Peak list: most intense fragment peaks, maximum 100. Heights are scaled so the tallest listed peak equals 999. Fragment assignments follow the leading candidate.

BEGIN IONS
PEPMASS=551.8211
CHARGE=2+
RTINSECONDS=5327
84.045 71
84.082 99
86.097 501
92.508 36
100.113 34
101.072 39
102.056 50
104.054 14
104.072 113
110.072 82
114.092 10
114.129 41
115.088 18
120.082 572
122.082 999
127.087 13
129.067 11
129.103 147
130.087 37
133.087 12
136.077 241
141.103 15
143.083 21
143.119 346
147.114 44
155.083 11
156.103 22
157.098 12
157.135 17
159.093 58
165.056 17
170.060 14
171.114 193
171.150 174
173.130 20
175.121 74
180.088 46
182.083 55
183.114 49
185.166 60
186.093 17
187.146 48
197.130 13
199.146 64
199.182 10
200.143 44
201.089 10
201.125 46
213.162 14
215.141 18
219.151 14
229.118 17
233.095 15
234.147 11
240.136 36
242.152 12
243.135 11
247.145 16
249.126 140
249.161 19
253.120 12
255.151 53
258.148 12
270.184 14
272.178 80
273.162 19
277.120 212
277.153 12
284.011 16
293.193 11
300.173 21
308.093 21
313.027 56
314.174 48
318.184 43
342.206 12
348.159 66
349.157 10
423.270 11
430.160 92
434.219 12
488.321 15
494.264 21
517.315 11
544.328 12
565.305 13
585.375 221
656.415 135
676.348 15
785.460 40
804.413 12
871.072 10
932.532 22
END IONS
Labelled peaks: y1 175.121, y4 488.321, y5 585.375, y5²⁺ 293.193, y6 656.415, y7 785.460, y8 932.532, b2 171.114, b3 318.184, b3-H2O 300.173, a2 143.119, int. FEA 348.159, Imm-E-H2O 84.045, Imm-L/I 86.097, Imm-E 102.056, Imm-F 120.082
Best hit: AVFEAPLSIR, probability 0.99
PTMs: none | Monoisotopic mass: 1101.6182 Da

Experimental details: Species in the dataset: Ixodes scapularis and Oryctolagus cuniculus. The study identifies proteins forming the inner core layer of Ixodes scapularis attachment cement, aiming to find targets whose disruption would prevent tick feeding. Cement was isolated by laser-capture microdissection from cryosections of rabbit skin biopsies at sites where adult female ticks had been attached for 6 h or 24 h, and proteins were identified by LC-MS/MS, with unfed tick mouthparts used for comparison. Recorded for this sample: extract: urea protein extract, trypsin digest. Digested with trypsin. Acquired on Q Exactive HF.